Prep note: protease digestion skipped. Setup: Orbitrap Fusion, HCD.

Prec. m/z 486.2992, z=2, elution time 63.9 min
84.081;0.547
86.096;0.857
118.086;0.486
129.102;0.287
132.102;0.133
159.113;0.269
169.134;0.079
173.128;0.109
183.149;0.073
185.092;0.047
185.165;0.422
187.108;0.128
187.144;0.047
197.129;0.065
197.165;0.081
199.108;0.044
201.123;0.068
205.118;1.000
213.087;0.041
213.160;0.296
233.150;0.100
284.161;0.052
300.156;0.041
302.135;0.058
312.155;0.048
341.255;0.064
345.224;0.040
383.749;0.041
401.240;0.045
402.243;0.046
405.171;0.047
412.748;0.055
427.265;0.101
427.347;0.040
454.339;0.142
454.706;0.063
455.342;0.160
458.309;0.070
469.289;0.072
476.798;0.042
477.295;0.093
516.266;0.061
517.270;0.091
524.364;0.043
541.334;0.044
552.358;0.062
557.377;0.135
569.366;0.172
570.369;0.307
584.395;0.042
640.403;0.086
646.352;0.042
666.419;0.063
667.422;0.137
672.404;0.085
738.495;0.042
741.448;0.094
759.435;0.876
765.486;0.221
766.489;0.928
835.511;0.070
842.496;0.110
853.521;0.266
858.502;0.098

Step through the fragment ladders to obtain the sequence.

Neutral mass 970.584 Da (precursor m/z 486.2992, 2+).

Stepping through the y ions from the C-terminus, beginning from water plus a proton (19.018):
y1 132.102: +113.084 = L/I
y3 345.224: +213.122 = possibly G + R, or N + V (order not shown)
y4 458.309: +113.085 = L/I
y5 557.377: +99.068 = V
y6 672.404: +115.027 = D
y7 759.435: +87.031 = S
y8 858.502: +99.067 = V
From the final y ion to the full peptide (MH+): 113.09 = L/I

That gives LVSDVL<gap 213.122>L; these steps do not settle the rest. Each L may be isoleucine.

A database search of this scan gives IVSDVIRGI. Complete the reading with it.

213.122 = RG (calculated 213.123)
Whole peptide: calculated 970.581 Da, measured 970.584.

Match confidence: high
Fragment matches:
- y7, 759.44
- L/I immonium, 86.10
- a2, 185.17
- b2, 213.16
- y5, 557.38
- y1, 132.10
- y8, 858.50
- parent-18^2+, 477.30
- y6, 672.40
- y4, 458.31
- VSD internal, 302.14
- y3, 345.22